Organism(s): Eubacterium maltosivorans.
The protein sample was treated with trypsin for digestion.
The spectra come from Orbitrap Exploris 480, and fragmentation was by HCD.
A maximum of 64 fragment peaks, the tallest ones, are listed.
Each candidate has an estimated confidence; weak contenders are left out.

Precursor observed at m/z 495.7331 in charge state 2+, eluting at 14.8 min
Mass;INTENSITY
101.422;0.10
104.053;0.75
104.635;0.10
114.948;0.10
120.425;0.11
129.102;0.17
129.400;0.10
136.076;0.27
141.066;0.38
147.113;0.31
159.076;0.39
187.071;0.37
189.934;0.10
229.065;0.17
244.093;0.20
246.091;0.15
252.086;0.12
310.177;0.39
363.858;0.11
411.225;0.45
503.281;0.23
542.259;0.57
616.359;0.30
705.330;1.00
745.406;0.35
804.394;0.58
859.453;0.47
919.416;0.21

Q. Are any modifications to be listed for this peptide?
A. No modification to report.

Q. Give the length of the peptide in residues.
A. The peptide is 8 residues long.

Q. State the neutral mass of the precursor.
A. First m/z − 1.00728, then × 2: 989.452 Da.

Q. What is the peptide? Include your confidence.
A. {"ADVYMTYK": "99%"}

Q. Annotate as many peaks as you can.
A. 104.053 [imm(M)], 129.102 [y1-H2O], 136.076 [imm(Y)], 147.113 [y1], 159.076 [a2], 187.071 [b2], 310.177 [y2], 411.225 [y3], 542.259 [y4], 705.330 [y5], 804.394 [y6], 919.416 [y7]

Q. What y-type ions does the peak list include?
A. y1, y2, y3, y4, y5, y6 and y7.

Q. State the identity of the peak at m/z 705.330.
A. At m/z 705.330: y5, corresponding to the last 5 residues (YMTYK), charge 1+.

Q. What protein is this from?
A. M18 family aminopeptidase (CPZ25_005430, A0A4P9C837), residues 464 to 471.